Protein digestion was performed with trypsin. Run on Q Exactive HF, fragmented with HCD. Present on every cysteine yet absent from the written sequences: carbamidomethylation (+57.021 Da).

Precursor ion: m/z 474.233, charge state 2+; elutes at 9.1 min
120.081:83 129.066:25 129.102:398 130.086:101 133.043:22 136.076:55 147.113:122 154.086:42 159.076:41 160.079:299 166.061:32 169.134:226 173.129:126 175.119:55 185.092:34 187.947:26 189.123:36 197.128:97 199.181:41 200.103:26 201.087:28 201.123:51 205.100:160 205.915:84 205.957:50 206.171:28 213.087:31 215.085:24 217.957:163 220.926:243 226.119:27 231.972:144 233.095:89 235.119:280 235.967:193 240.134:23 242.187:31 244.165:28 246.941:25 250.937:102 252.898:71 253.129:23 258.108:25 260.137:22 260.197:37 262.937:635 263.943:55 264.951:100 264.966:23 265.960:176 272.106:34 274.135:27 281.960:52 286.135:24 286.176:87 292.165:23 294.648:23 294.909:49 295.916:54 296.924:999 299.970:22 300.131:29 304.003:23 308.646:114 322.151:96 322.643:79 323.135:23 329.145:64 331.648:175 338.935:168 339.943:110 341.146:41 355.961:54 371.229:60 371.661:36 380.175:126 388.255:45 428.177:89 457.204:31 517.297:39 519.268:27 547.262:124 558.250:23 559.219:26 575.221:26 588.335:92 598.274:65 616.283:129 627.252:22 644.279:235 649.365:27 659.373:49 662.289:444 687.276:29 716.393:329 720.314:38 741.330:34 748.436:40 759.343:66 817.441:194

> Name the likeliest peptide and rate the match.
PHSPQDPVA
How sure: probable

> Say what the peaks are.
y2	189.123
b2	235.119
b5++	274.135
y3	286.176
b3	322.151
b6-H2O++	322.643
b6-NH3++	323.135
b6++	331.648
b7-NH3++	371.661
b7++	380.175
a5	519.268
b5	547.262
b6-H2O	644.279
b6	662.289
b7-H2O	741.330
b7	759.343

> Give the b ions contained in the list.
b2, b3, b5, b6 and b7.

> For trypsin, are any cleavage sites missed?
None present.